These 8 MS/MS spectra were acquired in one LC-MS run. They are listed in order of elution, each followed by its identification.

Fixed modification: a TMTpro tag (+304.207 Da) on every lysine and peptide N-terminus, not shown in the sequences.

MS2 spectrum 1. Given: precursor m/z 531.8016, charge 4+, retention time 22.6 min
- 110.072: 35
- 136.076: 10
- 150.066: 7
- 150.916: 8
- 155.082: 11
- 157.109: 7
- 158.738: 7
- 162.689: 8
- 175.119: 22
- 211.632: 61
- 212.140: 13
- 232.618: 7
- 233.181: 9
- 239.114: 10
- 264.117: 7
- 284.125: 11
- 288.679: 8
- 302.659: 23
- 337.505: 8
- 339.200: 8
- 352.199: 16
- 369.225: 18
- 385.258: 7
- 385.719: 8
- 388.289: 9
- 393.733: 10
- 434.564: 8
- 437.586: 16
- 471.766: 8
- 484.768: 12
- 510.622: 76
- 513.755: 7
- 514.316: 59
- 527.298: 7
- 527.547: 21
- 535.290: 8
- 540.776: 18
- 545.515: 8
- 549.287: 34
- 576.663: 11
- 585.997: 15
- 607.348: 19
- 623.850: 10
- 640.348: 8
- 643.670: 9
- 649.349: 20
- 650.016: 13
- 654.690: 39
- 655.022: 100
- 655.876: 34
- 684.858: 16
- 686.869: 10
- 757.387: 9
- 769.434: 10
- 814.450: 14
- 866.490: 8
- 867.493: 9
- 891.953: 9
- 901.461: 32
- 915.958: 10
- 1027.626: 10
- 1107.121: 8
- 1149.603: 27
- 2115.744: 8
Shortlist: {"RDTHPGEPEKPPR": "very high"}
Observed mass: 2123.177 Da
Explained peaks: y(6)++ (514.316) | H immonium (110.072) | b(7)++ (549.287) | y(9)++ (655.876) | y(1) (175.119) | parent-NH3++++ (527.547) | y(8)++ (607.348) | y(3) (369.225) | b(7)-NH3++ (540.776) | y(3)-NH3 (352.199) | y(9)+++ (437.586) | b(10)+++ (585.997) | b(4) (814.450) | b(6)++ (484.768) | int. PGE (284.125) | y(6) (1027.626) | b(3)++ (339.200) | b(2)++ (288.679) | parent-H2O++++ (527.298) | y(1)-H2O (157.109)

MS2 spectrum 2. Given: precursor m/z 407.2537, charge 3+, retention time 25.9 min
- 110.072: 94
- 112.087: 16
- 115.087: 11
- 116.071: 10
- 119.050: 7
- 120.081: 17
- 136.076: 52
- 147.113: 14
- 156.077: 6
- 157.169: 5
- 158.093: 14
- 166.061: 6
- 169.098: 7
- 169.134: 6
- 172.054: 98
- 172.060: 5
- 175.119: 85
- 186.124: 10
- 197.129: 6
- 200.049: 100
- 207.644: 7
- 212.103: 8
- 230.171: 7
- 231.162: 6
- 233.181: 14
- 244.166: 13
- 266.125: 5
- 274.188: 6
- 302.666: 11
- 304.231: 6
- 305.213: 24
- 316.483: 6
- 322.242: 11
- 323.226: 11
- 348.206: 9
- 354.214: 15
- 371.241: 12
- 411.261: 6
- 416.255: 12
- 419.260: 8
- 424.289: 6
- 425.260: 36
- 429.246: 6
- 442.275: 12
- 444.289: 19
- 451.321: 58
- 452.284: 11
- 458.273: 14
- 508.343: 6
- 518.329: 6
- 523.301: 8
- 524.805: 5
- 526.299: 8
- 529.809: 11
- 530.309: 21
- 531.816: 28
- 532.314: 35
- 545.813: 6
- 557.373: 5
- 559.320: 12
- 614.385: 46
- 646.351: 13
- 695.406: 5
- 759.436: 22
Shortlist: {"RLSTSPVR": "very high"}
Observed mass: 1218.739 Da
Explained peaks: y(1) (175.119) | b(5)++ (425.260) | tag ion (305.213) | y(7) (759.436) | R-NH3 immonium (112.087) | y(3)-NH3 (354.214) | y(1)-NH3 (158.093) | y(4) (458.273) | y(6) (646.351) | y(5) (559.320) | y(3) (371.241) | b(5)-H2O++ (416.255) | y(3)++ (186.124) | b(1)++ (231.162) | y(2) (274.188) | b(2)-NH3 (557.373)

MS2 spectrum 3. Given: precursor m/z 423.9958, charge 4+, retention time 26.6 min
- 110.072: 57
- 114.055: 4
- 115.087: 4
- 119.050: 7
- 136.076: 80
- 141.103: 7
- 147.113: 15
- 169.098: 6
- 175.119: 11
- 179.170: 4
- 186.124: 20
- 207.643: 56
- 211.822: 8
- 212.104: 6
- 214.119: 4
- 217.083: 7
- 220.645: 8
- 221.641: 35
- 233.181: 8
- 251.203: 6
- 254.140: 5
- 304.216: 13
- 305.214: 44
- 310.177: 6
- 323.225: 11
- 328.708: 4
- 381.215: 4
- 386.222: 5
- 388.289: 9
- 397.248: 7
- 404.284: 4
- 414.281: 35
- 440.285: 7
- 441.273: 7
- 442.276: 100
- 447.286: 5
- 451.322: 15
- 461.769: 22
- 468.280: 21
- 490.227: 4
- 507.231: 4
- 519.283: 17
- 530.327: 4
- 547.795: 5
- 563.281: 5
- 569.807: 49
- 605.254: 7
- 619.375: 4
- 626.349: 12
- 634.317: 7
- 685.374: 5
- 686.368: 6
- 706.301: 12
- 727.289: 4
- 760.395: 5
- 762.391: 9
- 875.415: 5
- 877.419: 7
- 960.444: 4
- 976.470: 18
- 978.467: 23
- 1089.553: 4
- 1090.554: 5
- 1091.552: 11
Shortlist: {"HITDEADRK": "very high"}
Observed mass: 1691.954 Da
Explained peaks: b(1) (442.276) | H immonium (110.072) | y(7)++ (569.807) | tag ion (305.214) | a(1) (414.281) | b(1)++ (221.641) | y(5)++ (461.769) | y(6)++ (519.283) | y(1) (451.322) | y(2)++ (304.216) | y(8)++ (626.349) | y(4)++ (397.248) | int. TD (217.083) | b(4)++ (386.222) | b(3)++ (328.708)

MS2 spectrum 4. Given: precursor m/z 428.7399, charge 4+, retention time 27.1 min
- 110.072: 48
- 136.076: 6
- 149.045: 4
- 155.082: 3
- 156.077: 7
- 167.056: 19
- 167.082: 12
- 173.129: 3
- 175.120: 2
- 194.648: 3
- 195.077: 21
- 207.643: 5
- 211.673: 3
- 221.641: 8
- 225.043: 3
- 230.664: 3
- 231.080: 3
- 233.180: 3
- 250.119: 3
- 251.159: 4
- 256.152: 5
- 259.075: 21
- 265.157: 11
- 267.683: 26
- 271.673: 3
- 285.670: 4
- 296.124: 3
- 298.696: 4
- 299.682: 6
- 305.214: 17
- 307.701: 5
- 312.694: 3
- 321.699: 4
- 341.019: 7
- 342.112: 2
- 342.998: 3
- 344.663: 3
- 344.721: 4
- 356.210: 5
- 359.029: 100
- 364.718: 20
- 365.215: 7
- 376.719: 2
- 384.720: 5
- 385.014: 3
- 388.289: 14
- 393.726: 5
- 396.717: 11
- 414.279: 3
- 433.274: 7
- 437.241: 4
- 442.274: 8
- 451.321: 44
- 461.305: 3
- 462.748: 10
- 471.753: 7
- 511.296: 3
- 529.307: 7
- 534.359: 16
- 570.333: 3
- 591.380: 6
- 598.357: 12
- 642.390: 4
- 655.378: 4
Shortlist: {"HSLSGSSPGM[+15.9949]K": "very high"}
Observed mass: 1710.930 Da
Explained peaks: H immonium (110.072) | y(1) (451.321) | y(2)-CH4SO++ (267.683) | tag ion (305.214) | y(2)-CH4SO (534.359) | y(2) (598.357) | b(2)++ (265.157) | b(1) (442.274) | b(1)++ (221.641) | b(7)-H2O++ (471.753) | b(2) (529.307) | b(4)++ (365.215) | y(3)-CH4SO (591.380) | y(2)++ (299.682) | b(4)-H2O++ (356.210) | b(5)++ (393.726) | b(5)-H2O++ (384.720) | b(2)-H2O++ (256.152) | y(4)-CH4SO++ (344.721) | y(3) (655.378) | b(3) (642.390) | b(6)++ (437.241) | b(3)++ (321.699) | b(3)-H2O++ (312.694) | b(2)-H2O (511.296) | a(1) (414.279) | y(4)++ (376.719)

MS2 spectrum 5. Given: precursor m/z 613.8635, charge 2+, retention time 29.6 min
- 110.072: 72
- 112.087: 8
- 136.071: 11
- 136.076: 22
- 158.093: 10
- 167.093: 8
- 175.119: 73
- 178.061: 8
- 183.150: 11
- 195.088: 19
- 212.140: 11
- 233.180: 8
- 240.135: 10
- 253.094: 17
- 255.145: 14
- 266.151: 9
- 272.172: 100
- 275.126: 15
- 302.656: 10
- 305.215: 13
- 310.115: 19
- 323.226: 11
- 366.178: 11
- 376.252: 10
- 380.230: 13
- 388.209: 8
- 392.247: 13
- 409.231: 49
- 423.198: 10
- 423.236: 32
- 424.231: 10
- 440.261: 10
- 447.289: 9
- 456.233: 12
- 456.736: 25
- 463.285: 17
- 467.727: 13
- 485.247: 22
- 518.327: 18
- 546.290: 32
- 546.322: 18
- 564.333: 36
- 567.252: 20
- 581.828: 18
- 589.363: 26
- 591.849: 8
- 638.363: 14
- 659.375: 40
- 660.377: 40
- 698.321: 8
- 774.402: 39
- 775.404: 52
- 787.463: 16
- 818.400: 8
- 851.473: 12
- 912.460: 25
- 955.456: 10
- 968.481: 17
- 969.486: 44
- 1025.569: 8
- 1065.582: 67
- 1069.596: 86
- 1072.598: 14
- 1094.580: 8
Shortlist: {"AAAAPTPPAR": "very high"}
Observed mass: 1225.712 Da
Explained peaks: y(1) (175.119) | y(4)-NH3 (423.236) | b(4) (589.363) | b(3) (518.327) | b(6) (787.463) | y(6) (638.363) | tag ion (305.215) | y(9) (851.473) | y(1)-NH3 (158.093) | y(4) (440.261) | b(1) (376.252) | b(2) (447.289) | R-NH3 immonium (112.087)

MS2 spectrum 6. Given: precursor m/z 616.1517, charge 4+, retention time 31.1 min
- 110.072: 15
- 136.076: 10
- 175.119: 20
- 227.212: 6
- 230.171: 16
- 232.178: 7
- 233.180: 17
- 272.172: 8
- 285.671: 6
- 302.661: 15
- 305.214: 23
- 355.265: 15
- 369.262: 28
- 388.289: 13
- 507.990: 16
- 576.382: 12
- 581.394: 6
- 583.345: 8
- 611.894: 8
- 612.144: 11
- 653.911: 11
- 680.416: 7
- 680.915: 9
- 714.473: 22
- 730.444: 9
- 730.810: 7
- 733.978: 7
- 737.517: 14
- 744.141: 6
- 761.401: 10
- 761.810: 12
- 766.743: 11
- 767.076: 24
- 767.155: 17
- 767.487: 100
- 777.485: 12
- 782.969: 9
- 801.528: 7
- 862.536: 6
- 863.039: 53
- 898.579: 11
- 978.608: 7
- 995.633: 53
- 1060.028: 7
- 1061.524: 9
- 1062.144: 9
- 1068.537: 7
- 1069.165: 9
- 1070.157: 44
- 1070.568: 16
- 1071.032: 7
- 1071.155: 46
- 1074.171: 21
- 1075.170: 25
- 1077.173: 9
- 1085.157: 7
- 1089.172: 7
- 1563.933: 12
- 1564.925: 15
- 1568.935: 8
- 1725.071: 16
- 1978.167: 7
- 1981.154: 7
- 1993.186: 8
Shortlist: {"KPAEKPPPKPR": "very high"}
Observed mass: 2460.578 Da
Explained peaks: y(10)++ (863.039) | y(6) (995.633) | b(1)++ (369.262) | tag ion (305.214) | y(7)++ (714.473) | y(1) (175.119) | y(10) (1725.071) | b(1) (737.517) | parent-NH3++++ isotope (612.144) | y(5) (898.579) | int. PAEK (730.444) | y(2) (272.172) | parent-NH3++++ (611.894) | y(6)-NH3 (978.608) | y(4) (801.528) | b(5)++ (733.978) | b(9)+++ (730.810)

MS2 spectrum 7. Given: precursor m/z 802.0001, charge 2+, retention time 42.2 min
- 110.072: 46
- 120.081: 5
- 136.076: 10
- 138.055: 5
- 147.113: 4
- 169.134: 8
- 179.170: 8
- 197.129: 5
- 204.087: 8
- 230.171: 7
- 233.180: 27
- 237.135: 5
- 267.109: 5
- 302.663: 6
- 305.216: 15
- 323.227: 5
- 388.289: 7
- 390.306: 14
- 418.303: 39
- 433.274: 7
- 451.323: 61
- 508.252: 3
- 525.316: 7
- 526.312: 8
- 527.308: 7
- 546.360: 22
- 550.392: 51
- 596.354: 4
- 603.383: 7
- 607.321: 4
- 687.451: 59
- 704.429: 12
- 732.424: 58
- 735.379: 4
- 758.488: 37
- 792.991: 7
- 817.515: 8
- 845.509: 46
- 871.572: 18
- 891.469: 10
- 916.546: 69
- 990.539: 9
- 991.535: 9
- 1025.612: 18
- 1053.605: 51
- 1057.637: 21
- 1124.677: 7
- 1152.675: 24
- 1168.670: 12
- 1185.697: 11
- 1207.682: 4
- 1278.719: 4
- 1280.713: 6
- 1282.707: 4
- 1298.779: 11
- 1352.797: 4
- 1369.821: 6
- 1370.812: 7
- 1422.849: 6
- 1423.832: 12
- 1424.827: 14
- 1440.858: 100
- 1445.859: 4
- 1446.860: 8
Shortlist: {"LQGEIAHVK": "very high"}
Observed mass: 1601.986 Da
Explained peaks: b(6) (916.546) | y(1) (451.323) | y(3) (687.451) | b(4) (732.424) | b(7) (1053.605) | y(2) (550.392) | b(5) (845.509) | H immonium (110.072) | b(1) (418.303) | y(4) (758.488) | b(8) (1152.675) | b(2) (546.360) | y(7) (1057.637) | a(7) (1025.612) | y(5) (871.572) | tag ion (305.216) | a(1) (390.306) | a(4) (704.429) | y(8)-NH3 (1168.670) | y(8) (1185.697) | a(5) (817.515) | b(3) (603.383) | parent-H2O++ (792.991) | b(7)++ (527.308) | a(8) (1124.677) | int. HV (237.135)

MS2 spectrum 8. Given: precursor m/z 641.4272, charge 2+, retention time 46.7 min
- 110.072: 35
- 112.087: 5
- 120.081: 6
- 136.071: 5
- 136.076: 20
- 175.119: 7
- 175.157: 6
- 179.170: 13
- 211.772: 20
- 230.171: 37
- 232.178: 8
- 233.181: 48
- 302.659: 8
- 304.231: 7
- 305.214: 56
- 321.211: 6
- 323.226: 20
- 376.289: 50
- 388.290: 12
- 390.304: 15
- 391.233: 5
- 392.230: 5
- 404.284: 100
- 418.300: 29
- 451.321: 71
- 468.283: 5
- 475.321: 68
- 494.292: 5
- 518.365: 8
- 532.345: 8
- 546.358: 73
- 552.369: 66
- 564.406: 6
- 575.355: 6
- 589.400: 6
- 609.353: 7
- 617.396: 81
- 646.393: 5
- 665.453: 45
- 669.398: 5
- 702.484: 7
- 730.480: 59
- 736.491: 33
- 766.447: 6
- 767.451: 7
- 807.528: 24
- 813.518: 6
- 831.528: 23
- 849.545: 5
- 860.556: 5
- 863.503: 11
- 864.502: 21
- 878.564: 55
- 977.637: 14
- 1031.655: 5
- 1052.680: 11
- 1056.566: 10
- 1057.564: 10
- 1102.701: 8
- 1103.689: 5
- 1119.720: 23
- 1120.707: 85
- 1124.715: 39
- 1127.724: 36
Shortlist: {"VAAALTK": "high", "VAAAITK": "very low"}
Leucine and isoleucine cannot be told apart here.
Observed mass: 1280.840 Da
Explained peaks (best match): b(1) (404.284) | b(4) (617.396) | b(3) (546.358) | y(1) (451.321) | b(2) (475.321) | y(2) (552.369) | b(5) (730.480) | tag ion (305.214) | y(6) (878.564) | a(1) (376.289) | y(3) (665.453) | y(4) (736.491) | y(5) (807.528) | b(6) (831.528) | a(3) (518.365) | a(5) (702.484) | a(4) (589.400) | b(6)-H2O (813.518) | y(6)-H2O (860.556)

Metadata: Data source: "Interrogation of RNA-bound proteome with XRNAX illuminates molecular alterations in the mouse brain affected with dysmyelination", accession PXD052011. The sample was obtained from Mus musculus. Trizol phase separation; XRNAX interphase extraction after 254 nm UV crosslinking, silica purification, RNase A; trypsin digestion, on-column TMT labelling, high-pH fractionation; nano-LC PepMap C18, Q Exactive HF-X, HCD, data-dependent acquisition. For digestion, trypsin was used. Acquisition details: instrument Q Exactive HF-X, fragmentation HCD.